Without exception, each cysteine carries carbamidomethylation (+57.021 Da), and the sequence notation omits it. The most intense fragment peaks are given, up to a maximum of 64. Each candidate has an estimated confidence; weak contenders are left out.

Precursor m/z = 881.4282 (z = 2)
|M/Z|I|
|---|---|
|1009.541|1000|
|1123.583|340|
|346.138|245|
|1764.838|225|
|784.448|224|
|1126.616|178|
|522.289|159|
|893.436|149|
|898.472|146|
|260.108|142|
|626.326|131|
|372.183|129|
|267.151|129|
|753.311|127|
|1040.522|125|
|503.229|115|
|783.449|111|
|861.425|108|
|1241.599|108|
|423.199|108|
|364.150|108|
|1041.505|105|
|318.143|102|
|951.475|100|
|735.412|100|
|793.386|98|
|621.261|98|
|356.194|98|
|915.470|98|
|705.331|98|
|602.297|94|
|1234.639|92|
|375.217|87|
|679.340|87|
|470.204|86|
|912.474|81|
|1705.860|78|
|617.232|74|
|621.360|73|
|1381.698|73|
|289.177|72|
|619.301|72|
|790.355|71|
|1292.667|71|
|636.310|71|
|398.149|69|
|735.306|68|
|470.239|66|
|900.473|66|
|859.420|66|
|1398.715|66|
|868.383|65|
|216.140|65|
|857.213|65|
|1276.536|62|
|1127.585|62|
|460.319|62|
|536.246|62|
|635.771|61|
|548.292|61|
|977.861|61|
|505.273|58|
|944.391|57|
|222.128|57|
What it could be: {"DTFFQNPQYVFEVK": "99%"}
PTMs: none | Monoisotopic mass: 1760.8410 Da | Matched intensity: 38% | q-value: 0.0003 | From protein: Calpain-5 (Capn5, O08688) | Position in protein: 382-395 | Precursor neutral mass: 1760.842 Da
Fragment assignments:
| m/z | ion |
|---|---|
| 346.14 | b3-18 |
| 364.15 | b3 |
| 375.22 | y3 |
| 423.20 | int(FFQ) |
| 505.27 | y8^2 |
| 522.29 | y4 |
| 621.26 | b5-18 |
| 621.36 | y5 |
| 626.33 | y10^2 |
| 735.31 | b6-18 |
| 753.31 | b6 |
| 912.47 | y7 |
| 1009.54 | y8 |
| 1123.58 | y9 |
| 1381.70 | y11-17 |
| 1398.72 | y11 |

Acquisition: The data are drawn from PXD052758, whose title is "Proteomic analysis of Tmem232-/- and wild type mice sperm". The sample analysed here came from Mus musculus. The proteins underwent trypsin digestion. Acquisition was done on timsTOF Pro. Charge deconvolution was applied to those fragments whose charge was readable.